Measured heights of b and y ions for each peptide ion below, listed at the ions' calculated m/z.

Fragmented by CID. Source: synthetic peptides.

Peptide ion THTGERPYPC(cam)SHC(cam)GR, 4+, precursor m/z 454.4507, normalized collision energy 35
(170.584,1) b3++, (175.119,12) y1, (177.082,2) y4+++, (199.095,5) b4++, (206.092,1) y5+++,
(228.114,3) b6+++, (232.140,54) y2, (239.114,589) b2, (259.436,5) y6+++, (260.465,15) b7+++,
(263.616,1) b5++, (265.119,92) y4++, (308.635,47) y5++, (340.162,58) b3, (341.667,53) b6++,
(346.141,5) y8+++, (347.170,7) b9+++, (378.492,25) y9+++, (388.650,18) y6++, (390.193,5) b7++,
(392.171,349) y3, (397.183,19) b4, (429.524,999) b11+++, (430.526,208) y10+++, (437.176,263) y7++,
(471.725,51) b8++, (473.540,22) y11+++, (475.211,54) b12+++, (518.708,43) y8++, (529.230,237) y4,
(547.561,35) b14+++, (567.234,194) y9++, (571.916,101) y14+++, (600.267,34) b10++, (616.262,98) y5,
(643.783,29) b11++, (645.285,18) y10++, (682.327,4) b6, (709.806,16) y11++, (712.312,9) b12++,
(738.317,49) y12++, (776.293,24) y6, (792.328,1) b13++, (820.838,2) b14++, (873.345,34) y7,
(942.443,1) b8, (1036.409,1) y8, (1133.462,1) y9

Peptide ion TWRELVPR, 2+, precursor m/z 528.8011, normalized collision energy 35
(175.119,414) y1, (272.172,421) y2, (287.143,20) b4++, (288.134,177) b2, (307.187,3) y5++,
(343.685,18) b5++, (371.240,180) y3, (385.238,156) y6++, (393.219,39) b6++, (444.235,277) b3,
(478.277,142) y7++, (484.324,642) y4, (573.278,275) b4, (613.367,570) y5, (686.362,162) b5,
(769.468,37) y6, (785.430,999) b6, (882.483,214) b7, (955.547,4) y7

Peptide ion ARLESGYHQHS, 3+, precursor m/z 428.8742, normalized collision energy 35
(171.118,62) b3++, (186.087,5) y3++, (228.146,82) b2, (235.640,23) b4++, (243.109,96) y2,
(254.617,316) y4++, (279.156,29) b5++, (307.666,34) b6++, (336.148,193) y5++, (341.230,103) b3,
(364.659,227) y6++, (371.167,122) y3, (389.198,128) b7++, (408.175,999) y7++, (457.728,272) b8++,
(470.272,575) b4, (508.226,341) y4, (521.757,430) b9++, (529.239,72) y9++, (557.304,113) b5,
(590.286,752) b10++, (607.289,3) y10++, (614.326,668) b6, (671.290,36) y5, (728.311,20) y6,
(777.389,318) b7, (815.343,19) y7, (914.448,44) b8, (944.386,1) y8, (1042.506,67) b9

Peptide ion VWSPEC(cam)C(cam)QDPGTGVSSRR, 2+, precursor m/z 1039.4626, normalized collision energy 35
(331.220,1) y2, (373.187,1) b3, (418.252,3) y3, (458.752,16) y9++, (470.240,7) b4,
(505.284,1) y4, (580.294,1) y11++, (599.282,4) b5, (604.353,2) y5, (660.310,2) y12++,
(661.374,3) y6, (740.325,31) y13++, (759.313,10) b6, (762.422,13) y7, (853.373,21) y15++,
(916.496,999) y9, (919.344,20) b7, (952.407,1) b17++, (1031.523,4) y10, (1047.402,5) b8,
(1159.581,1) y11, (1162.429,416) b9, (1316.503,1) b11, (1319.612,1) y12, (1417.551,1) b12,
(1474.573,1) b13, (1479.643,1) y13, (1573.641,2) b14, (1792.770,1) y16, (1903.806,5) b17

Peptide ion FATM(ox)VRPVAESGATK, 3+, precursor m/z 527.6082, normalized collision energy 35
(219.113,75) b2, (232.129,3) y5++, (248.160,6) y2, (319.198,2) y3, (320.160,22) b3,
(332.169,3) y7++, (361.686,58) b6++, (376.219,10) y4, (410.213,9) b7++, (430.230,73) y9++,
(459.747,16) b8++, (463.251,35) y5, (467.196,26) b4, (495.266,30) b9++, (508.280,127) y10++,
(557.814,238) y11++, (559.787,9) b10++, (566.264,10) b5, (592.294,19) y6, (603.303,8) b11++,
(631.332,166) y12++, (631.814,166) b12++, (663.331,37) y7, (667.332,22) b13++, (681.856,999) y13++,
(717.375,214) y14++, (717.856,214) b14++, (722.365,38) b6, (762.399,8) y8, (819.418,2) b7,
(859.452,61) y9, (918.487,2) b8, (989.524,1) b9, (1114.621,1) y11, (1118.566,1) b10

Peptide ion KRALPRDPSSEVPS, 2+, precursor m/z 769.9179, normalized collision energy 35
(285.203,32) b2, (302.171,9) y3, (356.240,14) b3, (419.256,262) b7++, (431.214,2) y4,
(467.783,9) b8++, (469.325,69) b4, (487.233,8) y9++, (511.299,20) b9++, (518.246,13) y5,
(554.815,45) b10++, (566.377,15) b5, (592.301,6) y11++, (605.278,83) y6, (619.336,999) b11++,
(668.870,605) b12++, (702.330,440) y7, (705.870,199) y13++, (717.397,222) b13++, (722.478,133) b6,
(817.357,6) y8, (837.505,969) b7, (934.558,1) b8, (973.458,7) y9, (1070.511,98) y10,
(1108.622,3) b10, (1183.595,60) y11, (1237.665,12) b11, (1254.632,185) y12, (1336.733,12) b12,
(1410.734,2) y13

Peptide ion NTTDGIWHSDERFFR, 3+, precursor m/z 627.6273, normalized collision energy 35
(175.119,1) y1, (216.098,69) b2, (235.132,2) y3++, (313.182,62) y4++, (317.146,7) b3,
(322.187,9) y2, (377.703,999) y5++, (432.173,37) b4, (435.217,12) y6++, (469.256,39) y3,
(478.733,96) y7++, (489.194,11) b5, (506.728,5) b9++, (602.278,116) b6, (640.302,257) y9++,
(696.844,42) y10++, (706.813,8) b12++, (725.355,891) y11++, (754.399,39) y5, (780.347,8) b13++,
(782.868,369) y12++, (788.357,13) b7, (833.392,979) y13++, (853.882,16) b14++, (869.426,8) y6,
(883.916,79) y14++, (925.416,15) b8, (956.458,5) y7, (1012.448,4) b9, (1093.517,10) y8,
(1127.475,140) b10, (1256.518,2) b11, (1392.681,1) y10, (1449.702,1) y11

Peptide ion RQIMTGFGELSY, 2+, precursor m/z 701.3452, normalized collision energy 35
(269.113,141) y2, (285.167,17) b2, (344.184,10) b6++, (382.197,60) y3, (398.251,69) b3,
(446.229,17) b8++, (510.750,79) b9++, (511.240,33) y4, (529.292,143) b4, (567.292,182) b10++,
(568.261,98) y5, (610.808,999) b11++, (630.339,137) b5, (687.361,278) b6, (715.330,21) y6,
(772.351,67) y7, (834.429,152) b7, (873.399,88) y8, (891.451,27) b8, (1004.439,54) y9,
(1020.493,212) b9, (1117.523,9) y10, (1133.577,242) b10, (1220.609,83) b11, (1245.582,1) y11